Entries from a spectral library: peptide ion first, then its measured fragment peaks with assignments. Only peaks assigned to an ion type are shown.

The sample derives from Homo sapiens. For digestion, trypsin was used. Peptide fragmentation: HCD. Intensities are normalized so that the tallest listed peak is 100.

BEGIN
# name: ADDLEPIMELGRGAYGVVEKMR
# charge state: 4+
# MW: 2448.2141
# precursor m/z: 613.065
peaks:
peak_mz:302.10 y:100 label:b3
peak_mz:183.15 y:82 label:PI-CO internal
peak_mz:848.45 y:57 label:y15^2+
peak_mz:201.13 y:41 label:DL-CO internal
peak_mz:187.07 y:36 label:b2
peak_mz:211.15 y:32 label:PI internal
peak_mz:662.37 y:29 label:y5
peak_mz:229.12 y:24 label:DL internal
peak_mz:136.08 y:23 label:Y immonium
peak_mz:905.49 y:21 label:y16^2+ M+1
peak_mz:387.19 y:20 label:a4
peak_mz:953.52 y:20 label:y17^2+
peak_mz:159.08 y:20 label:a2
peak_mz:718.41 y:17 label:y13^2+
peak_mz:782.93 y:17 label:y14^2+
peak_mz:818.46 y:17 label:y7
peak_mz:563.30 y:15 label:y4
peak_mz:904.99 y:15 label:y16^2+
peak_mz:434.26 y:13 label:y3
peak_mz:636.02 y:13 label:y17^3+
peak_mz:243.14 y:12 label:LE internal
peak_mz:544.23 y:11 label:b5
peak_mz:175.12 y:11 label:y1
peak_mz:661.86 y:10 label:y12^2+
peak_mz:231.06 y:9 label:DD internal
peak_mz:415.19 y:9 label:b4
peak_mz:215.14 y:8 label:LE-CO internal
peak_mz:344.15 y:8 label:DDL internal
peak_mz:358.16 y:7 label:DLE internal
peak_mz:981.53 y:6 label:y8
peak_mz:261.09 y:6 label:ME internal
peak_mz:342.19 y:5 label:PIM internal
peak_mz:306.16 y:5 label:y2
peak_mz:1110.58 y:5 label:y10 M+1
peak_mz:516.24 y:5 label:a5
peak_mz:1109.58 y:5 label:y10
peak_mz:471.23 y:5 label:EPIM internal
END
ID confidence: 99%

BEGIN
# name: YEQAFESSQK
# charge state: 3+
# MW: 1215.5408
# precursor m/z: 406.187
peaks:
peak_mz:120.08 y:100 label:F immonium
peak_mz:136.08 y:44 label:Y immonium
peak_mz:449.23 y:35 label:y4
peak_mz:421.17 y:31 label:b3
peak_mz:560.27 y:24 label:y5-H2O
peak_mz:492.21 y:23 label:b4
peak_mz:578.28 y:22 label:y5
peak_mz:265.12 y:18 label:a2
peak_mz:293.11 y:15 label:b2
peak_mz:129.10 y:14 label:y1-H2O
peak_mz:147.11 y:11 label:y1
peak_mz:258.14 y:10 label:y2-NH3
peak_mz:362.20 y:10 label:y3
peak_mz:311.14 y:6 label:EQA-H2O internal
peak_mz:200.10 y:6 label:QA internal
peak_mz:275.17 y:6 label:y2
peak_mz:130.09 y:5 label:y1-NH3
peak_mz:216.10 y:5 label:SQ internal
peak_mz:257.16 y:4 label:y2-H2O
peak_mz:464.21 y:3 label:a4
peak_mz:240.10 y:3 label:EQ-H2O internal
peak_mz:285.12 y:2 label:SSQ-H2O internal
peak_mz:258.11 y:2 label:EQ internal
peak_mz:249.12 y:2 label:FE-CO internal
peak_mz:303.13 y:2 label:SSQ internal
peak_mz:172.11 y:2 label:QA-CO internal
peak_mz:432.21 y:2 label:y4-NH3
peak_mz:329.15 y:2 label:EQA internal
peak_mz:639.28 y:2 label:b5
peak_mz:725.35 y:2 label:y6
peak_mz:277.12 y:2 label:FE internal
END
ID confidence: 99%

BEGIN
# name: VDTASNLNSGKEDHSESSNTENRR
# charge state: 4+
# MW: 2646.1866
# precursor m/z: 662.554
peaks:
peak_mz:658.80 y:100 label:y11^2+
peak_mz:215.10 y:82 label:b2
peak_mz:187.11 y:78 label:a2
peak_mz:973.93 y:57 label:y17^2+
peak_mz:780.84 y:46 label:y13^2+
peak_mz:754.68 y:46 label:y20^3+ M+1
peak_mz:316.15 y:43 label:b3
peak_mz:202.08 y:42 label:SN internal
peak_mz:916.91 y:42 label:y16^2+
peak_mz:716.31 y:35 label:y12^2+
peak_mz:873.39 y:34 label:y15^2+
peak_mz:270.11 y:34 label:DTA-H2O internal
peak_mz:145.10 y:34 label:TA-CO internal
peak_mz:1131.01 y:31 label:y20^2+
peak_mz:173.09 y:31 label:TA internal
peak_mz:199.07 y:28 label:DT-H2O internal
peak_mz:754.34 y:27 label:y20^3+
peak_mz:175.12 y:26 label:y1
peak_mz:217.08 y:26 label:DT internal
peak_mz:649.62 y:25 label:y17^3+
peak_mz:1030.48 y:23 label:y18^2+
peak_mz:369.18 y:23 label:b4-H2O
peak_mz:298.14 y:22 label:b3-H2O
peak_mz:965.42 y:22 label:y17-NH3^2+
peak_mz:288.12 y:22 label:DTA internal
peak_mz:223.13 y:21 label:y3^2+
peak_mz:778.02 y:21 label:y21^3+
peak_mz:590.27 y:19 label:y10^2+
peak_mz:1087.49 y:18 label:y19^2+
peak_mz:687.32 y:18 label:y18^3+
peak_mz:482.23 y:16 label:y8^2+
peak_mz:1122.50 y:16 label:y20-NH3^2+
peak_mz:315.17 y:15 label:SNL internal
peak_mz:228.13 y:14 label:NL internal
peak_mz:200.14 y:14 label:NL-CO internal
peak_mz:189.09 y:14 label:DT-CO internal
peak_mz:258.14 y:14 label:KE internal
peak_mz:297.16 y:12 label:SNL-H2O internal
peak_mz:1092.97 y:12 label:b21-H2O^2+
peak_mz:908.39 y:11 label:y16-NH3^2+
peak_mz:611.61 y:10 label:y16^3+
END
ID confidence: 99%